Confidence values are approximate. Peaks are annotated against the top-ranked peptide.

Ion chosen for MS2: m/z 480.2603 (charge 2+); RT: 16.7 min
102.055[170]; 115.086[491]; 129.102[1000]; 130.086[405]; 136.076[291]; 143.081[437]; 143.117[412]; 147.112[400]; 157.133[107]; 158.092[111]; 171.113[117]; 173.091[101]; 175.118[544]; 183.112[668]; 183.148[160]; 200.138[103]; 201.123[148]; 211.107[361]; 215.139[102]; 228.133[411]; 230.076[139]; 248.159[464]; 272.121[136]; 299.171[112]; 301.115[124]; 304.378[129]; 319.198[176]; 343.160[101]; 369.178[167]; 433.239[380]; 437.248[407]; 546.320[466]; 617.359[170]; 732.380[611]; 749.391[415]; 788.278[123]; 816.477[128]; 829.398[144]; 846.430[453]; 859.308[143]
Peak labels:
m/z 147.112: y1+ +K
m/z 248.159: y2+ +T
m/z 319.198: y3+ +A
m/z 433.239: y4+ +N
m/z 546.320: y5+ +L
m/z 617.359: y6+ +A
m/z 732.380: y7+ +D
m/z 846.430: y8+ +N
m/z 228.133: b2+ +LN
m/z 343.160: b3+ +D
m/z 129.102: y1-H2O+
m/z 130.086: y1-NH3+
m/z 829.398: y8-NH3+
m/z 211.107: b2-NH3+
m/z 200.138: a2+
m/z 173.091: int AT
m/z 230.076: int ND
m/z 299.171: int ALN
m/z 301.115: int NDA
Candidates:
1. LNDALNATK (99%)
Modified residues: none
Theoretical neutral mass: 958.5084 Da
Error: -2.4 ppm
Bond coverage: 8 of 8
Precursor neutral mass: 958.506 Da
Order not shown by the fragments: none

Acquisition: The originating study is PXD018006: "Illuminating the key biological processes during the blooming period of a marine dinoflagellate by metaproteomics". The sample is from Prorocentrum donghaiense. Digestion enzyme: trypsin. The mass spectrometer used was Q Exactive HF, with HCD as the fragmentation method.